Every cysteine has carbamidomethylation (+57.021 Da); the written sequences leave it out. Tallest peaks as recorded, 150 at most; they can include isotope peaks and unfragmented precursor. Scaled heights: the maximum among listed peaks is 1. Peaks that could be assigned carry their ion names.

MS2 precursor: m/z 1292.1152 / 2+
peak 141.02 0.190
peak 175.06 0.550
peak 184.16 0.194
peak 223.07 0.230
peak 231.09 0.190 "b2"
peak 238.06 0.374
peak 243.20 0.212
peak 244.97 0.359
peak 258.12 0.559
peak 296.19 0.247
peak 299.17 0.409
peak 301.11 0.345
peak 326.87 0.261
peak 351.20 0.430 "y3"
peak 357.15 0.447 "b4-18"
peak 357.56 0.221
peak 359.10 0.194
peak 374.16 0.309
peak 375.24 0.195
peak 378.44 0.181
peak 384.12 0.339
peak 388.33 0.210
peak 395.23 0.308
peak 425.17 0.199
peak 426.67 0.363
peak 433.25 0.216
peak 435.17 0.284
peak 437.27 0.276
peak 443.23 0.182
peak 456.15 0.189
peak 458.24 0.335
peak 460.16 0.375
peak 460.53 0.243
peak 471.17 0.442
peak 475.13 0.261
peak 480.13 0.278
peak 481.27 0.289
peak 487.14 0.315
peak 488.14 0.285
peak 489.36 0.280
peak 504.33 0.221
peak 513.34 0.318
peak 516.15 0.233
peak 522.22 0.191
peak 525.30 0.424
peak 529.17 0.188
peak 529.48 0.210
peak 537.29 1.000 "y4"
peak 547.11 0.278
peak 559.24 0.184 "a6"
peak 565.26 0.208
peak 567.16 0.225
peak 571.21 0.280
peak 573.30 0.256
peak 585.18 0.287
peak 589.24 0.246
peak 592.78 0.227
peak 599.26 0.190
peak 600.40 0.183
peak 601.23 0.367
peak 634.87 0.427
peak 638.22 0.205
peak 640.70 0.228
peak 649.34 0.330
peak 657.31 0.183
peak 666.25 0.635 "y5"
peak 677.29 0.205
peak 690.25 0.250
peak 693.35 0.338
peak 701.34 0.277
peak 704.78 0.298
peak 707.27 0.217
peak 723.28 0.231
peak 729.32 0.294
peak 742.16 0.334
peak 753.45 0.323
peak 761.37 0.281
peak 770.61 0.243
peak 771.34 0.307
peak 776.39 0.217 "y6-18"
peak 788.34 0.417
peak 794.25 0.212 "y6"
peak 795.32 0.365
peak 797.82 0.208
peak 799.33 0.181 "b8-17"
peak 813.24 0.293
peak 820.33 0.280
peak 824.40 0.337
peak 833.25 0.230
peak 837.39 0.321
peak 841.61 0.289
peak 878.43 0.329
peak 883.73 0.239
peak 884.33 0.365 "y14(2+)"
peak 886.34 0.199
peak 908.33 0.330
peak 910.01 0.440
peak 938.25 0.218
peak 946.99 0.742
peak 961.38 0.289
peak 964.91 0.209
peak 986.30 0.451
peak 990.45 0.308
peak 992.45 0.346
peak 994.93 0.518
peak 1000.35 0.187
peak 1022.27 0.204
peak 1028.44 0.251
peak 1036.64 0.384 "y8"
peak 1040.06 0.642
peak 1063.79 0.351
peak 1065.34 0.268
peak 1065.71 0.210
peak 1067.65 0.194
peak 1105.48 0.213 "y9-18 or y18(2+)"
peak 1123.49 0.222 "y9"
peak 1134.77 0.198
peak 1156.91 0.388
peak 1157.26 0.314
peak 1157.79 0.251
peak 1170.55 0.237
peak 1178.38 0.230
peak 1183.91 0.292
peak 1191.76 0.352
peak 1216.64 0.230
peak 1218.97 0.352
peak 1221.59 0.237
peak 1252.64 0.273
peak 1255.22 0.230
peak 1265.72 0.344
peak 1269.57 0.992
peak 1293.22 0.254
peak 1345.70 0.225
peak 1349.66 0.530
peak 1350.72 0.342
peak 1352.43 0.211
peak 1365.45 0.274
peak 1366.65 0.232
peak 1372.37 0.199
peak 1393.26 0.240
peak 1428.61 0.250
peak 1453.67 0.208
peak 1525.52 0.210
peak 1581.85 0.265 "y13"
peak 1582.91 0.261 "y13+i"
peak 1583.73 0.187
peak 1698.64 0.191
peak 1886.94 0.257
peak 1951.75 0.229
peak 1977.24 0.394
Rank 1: MVSGIVDNWSQDQSEIKEWGFK (prob. 90%)
Chemical formula: C115H171N29O37S | Calculated mass: 2582.2111 Da | Explained intensity: 12% | Cleavages seen: 9 of 21 | Protein's organism: Trichodesmium erythraeum | Observed mass: 2582.216 Da | Order not shown by the fragments: M1-V2, S3-N8, S10-Q13, E15-I16, G20-K22

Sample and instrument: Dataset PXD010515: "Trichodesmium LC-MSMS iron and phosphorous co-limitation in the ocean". Organism of origin: Trichodesmium erythraeum IMS101. Recorded for this sample: strain: IMS101. The sample was digested using trypsin. The mass spectrometer was Orbitrap Fusion. Fragment masses are of low resolution, good to about 0.5 m/z.